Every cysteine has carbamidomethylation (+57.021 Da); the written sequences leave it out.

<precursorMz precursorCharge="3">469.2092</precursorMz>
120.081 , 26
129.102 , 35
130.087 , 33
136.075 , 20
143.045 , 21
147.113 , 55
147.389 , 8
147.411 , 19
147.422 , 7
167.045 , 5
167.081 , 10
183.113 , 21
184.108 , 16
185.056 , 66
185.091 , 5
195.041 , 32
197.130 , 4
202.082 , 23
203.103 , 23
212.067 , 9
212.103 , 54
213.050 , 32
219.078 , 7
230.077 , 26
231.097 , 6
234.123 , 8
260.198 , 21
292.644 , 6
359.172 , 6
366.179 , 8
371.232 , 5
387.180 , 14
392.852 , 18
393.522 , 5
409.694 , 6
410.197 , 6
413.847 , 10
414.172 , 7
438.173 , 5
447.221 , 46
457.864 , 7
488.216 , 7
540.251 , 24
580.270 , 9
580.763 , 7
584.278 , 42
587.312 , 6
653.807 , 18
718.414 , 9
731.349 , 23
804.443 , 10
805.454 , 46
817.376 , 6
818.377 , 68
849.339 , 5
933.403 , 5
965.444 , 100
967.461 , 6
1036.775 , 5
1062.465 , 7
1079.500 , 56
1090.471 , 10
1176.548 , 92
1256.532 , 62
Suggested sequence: DNPNFSFHGNEK [0.99]
Modifications: none; Molecular formula: C61H84N18O21; Calculated monoisotopic mass: 1404.6058 Da; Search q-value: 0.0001; Residues the ladder does not order: D1-N2, G9-E11
Annotated peaks: 120.08 Imm-F, 129.10 y1-H2O, 130.09 y1-NH3, 147.11 y1, 184.11 internal-NP-CO, 202.08 a2, 212.07 b2-H2O, 212.10 internal-NP, 213.05 b2-NH3, 230.08 b2, 292.64 y5²⁺, 359.17 internal-PNF, 366.18 y6²⁺, 392.85 y10³⁺, 409.69 y7²⁺, 410.20 y7²⁺ 13C, 438.17 internal-HGNE, 447.22 y4, 540.25 y9²⁺, 580.27 y10-NH3²⁺, 584.28 y5, 731.35 y6, 818.38 y7, 965.44 y8, 1062.47 y9-NH3, 1079.50 y9, 1176.55 y10

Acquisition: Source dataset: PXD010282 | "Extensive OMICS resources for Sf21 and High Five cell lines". Species in the dataset: Spodoptera frugiperda and Trichoplusia ni. Conditions of this sample: strain: High Five; material: cells; extract: tryptic peptides, high pH reversed-phase prefractionated; method: MaxQuant Andromeda peak list, HCD FTMS. Proteins were digested with trypsin. Processing: isotope clusters collapsed and converted to charge 1; other peaks left as measured.